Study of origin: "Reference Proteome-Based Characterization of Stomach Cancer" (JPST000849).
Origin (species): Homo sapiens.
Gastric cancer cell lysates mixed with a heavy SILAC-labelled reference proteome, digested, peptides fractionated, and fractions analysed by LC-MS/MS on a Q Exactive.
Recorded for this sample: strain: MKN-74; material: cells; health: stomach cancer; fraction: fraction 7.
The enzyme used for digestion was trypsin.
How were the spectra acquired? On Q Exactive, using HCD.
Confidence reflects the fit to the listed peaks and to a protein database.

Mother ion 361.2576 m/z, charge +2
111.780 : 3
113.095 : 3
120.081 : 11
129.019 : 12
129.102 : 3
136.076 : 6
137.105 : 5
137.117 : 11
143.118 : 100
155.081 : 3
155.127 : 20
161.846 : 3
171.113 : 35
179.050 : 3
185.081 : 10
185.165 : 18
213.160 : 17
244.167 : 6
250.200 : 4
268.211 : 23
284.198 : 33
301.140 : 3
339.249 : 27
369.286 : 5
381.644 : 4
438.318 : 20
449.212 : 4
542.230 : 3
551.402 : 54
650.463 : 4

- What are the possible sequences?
  AVLVALK[+8.0142]
Confidence in the match: confident
Next best: none in contention

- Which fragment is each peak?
  m/z 137.117: y1-H2O
m/z 143.118: a2
m/z 155.127: y1
m/z 171.113: b2
m/z 185.165: internal VL-CO
m/z 213.160: internal VL
m/z 250.200: y2-H2O
m/z 268.211: y2
m/z 284.198: b3
m/z 339.249: y3
m/z 438.318: y4
m/z 551.402: y5

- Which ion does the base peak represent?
  m/z 143.118 = a2; the first 2 residues (AV), charge 1+, minus CO.

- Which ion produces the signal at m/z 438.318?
  Assignment for m/z 438.318: y4, i.e. the last 4 residues (VALK), charge 1+.